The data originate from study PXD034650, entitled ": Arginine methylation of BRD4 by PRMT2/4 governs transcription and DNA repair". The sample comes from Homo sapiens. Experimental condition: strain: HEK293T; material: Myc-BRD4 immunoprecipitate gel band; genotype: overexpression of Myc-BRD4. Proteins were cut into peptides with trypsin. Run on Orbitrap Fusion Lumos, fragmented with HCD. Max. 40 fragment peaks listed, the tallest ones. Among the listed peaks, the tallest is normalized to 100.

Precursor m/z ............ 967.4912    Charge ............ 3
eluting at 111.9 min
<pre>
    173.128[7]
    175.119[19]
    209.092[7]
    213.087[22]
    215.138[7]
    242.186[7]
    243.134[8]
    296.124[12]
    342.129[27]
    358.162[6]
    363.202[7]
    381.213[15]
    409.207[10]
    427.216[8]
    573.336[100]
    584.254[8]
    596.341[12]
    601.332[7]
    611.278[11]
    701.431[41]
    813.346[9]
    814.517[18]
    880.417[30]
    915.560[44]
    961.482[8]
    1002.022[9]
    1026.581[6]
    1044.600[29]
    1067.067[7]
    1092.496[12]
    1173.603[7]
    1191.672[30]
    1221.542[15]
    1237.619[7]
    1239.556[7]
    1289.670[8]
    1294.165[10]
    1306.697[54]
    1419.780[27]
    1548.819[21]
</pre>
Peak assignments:
* 175.119 = y1
* 573.336 = y5
* 701.431 = y6
* 814.517 = y7
* 915.560 = y8
* 1044.600 = y9
* 1191.672 = y10
* 596.341 = y10^2
* 1306.697 = y11
* 1419.780 = y12
* 1548.819 = y13
* 1002.022 = y17^2
* 1237.619 = y21^2
* 1294.165 = y22^2
* 427.216 = b4
* 1239.556 = b11
* 1026.581 = y9-18
* 1289.670 = y11-17
* 209.092 = b2-18
* 296.124 = b3-18
* 409.207 = b4-18
* 880.417 = b8-18
* 1092.496 = b10-18
* 1221.542 = b11-18
* 611.278 = b11-18^2
* 961.482 = parent-18^3
* 213.087 = internal PD
* 215.138 = internal TL
* 242.186 = internal LK
* 243.134 = internal EI
* 342.129 = internal PDE
* 358.162 = internal DEI
* 584.254 = internal PDEIE
Best hit: EPSLKNS[Formyl]NPDEIEIDFETLKPSTLR (0.75); or EPSLK[Formyl]NSNPDEIEIDFETLKPSTLR (0.10); or none of these (0.15)
Same sequence; the site is what is uncertain.
Source protein: Bromodomain-containing protein 4 (BRD4, O60885) | Protein positions: 641-665